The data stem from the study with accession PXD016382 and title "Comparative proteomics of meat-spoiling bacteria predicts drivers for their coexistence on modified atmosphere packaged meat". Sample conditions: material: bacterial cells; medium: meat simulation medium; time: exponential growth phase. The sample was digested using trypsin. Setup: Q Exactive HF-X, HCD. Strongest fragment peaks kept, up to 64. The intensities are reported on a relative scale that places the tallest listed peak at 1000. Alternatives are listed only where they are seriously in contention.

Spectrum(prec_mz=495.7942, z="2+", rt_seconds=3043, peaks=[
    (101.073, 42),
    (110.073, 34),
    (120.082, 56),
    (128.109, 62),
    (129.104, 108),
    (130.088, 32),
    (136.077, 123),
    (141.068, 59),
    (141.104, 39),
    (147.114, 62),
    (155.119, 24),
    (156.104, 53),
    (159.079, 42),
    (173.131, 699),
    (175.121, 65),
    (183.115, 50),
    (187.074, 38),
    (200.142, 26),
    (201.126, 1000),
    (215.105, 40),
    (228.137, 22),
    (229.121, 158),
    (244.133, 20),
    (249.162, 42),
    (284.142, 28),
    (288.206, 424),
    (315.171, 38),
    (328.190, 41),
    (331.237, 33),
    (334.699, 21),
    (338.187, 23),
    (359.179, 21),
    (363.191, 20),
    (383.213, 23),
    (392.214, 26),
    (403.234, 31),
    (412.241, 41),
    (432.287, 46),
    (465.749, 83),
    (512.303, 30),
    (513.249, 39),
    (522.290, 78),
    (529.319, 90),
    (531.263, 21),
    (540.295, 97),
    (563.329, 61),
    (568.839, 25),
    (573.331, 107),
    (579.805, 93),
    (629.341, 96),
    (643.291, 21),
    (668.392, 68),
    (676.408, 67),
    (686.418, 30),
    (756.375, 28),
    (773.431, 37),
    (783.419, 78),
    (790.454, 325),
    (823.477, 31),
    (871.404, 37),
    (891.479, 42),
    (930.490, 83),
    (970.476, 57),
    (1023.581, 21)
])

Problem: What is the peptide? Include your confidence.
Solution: TVNLMTALK
Assignment confidence: 99%

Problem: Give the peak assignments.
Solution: 129.10 is y1-H2O+; 130.09 is y1-NH3+; 147.11 is y1+; 173.13 is a2+; 183.12 is b2-H2O+; 200.14 is internal NL-CO; 201.13 is b2+; 228.14 is internal NL; 315.17 is b3+; 331.24 is y3+; 359.18 is internal NLM; 432.29 is y4+; 563.33 is y5+; 676.41 is y6+; 773.43 is y7-NH3+; 790.45 is y7+
Probably mixed in: ADYITVHIPLTDK [z=3] - 187.07 is b2+; 363.19 is y3+; 573.33 is y5+; 686.42 is y6+; 823.48 is y7+